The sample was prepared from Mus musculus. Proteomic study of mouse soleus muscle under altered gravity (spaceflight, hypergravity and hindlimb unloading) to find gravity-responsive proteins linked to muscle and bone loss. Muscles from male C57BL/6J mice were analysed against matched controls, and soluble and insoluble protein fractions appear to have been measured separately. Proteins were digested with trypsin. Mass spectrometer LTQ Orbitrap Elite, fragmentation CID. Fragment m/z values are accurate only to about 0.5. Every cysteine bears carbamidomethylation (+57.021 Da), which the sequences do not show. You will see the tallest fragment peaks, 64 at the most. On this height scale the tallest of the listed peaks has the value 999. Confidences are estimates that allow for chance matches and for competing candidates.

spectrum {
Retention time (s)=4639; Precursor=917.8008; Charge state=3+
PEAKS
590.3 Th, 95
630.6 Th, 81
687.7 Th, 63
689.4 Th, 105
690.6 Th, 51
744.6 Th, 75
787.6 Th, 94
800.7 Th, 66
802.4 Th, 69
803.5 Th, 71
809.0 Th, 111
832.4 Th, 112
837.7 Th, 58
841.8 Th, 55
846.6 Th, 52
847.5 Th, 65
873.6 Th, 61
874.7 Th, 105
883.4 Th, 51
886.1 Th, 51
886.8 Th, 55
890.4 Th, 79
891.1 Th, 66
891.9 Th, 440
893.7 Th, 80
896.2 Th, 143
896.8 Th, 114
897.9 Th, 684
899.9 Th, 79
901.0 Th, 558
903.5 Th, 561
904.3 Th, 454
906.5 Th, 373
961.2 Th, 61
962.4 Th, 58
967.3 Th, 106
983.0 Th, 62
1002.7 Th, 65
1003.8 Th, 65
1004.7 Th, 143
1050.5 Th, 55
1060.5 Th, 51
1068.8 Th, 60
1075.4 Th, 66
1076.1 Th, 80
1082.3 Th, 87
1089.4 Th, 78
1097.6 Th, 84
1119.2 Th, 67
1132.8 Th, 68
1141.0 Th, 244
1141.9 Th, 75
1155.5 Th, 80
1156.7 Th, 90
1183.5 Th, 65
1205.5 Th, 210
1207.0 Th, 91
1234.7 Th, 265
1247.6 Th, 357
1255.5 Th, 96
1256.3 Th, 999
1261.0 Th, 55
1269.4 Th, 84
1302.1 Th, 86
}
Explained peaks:
* 590.3 = y5
* 630.6 = y11++
* 689.4 = y6 or b12++
* 809.0 = y14++
* 873.6 = y8
* 962.4 = b9-NH3
* 1002.7 = y9
* 1068.8 = y18++
* 1141.0 = y20++
* 1205.5 = y21++
* 1255.5 = y22++
Shortlist:
  LQTESGEFSRQ[Deamidated]LDEKEALVSQLSR (25%)
  LQTESGEFSR[Deamidated]QLDEKEALVSQLSR (20%)
  anything else (55%)
Measured neutral mass: 2750.381 Da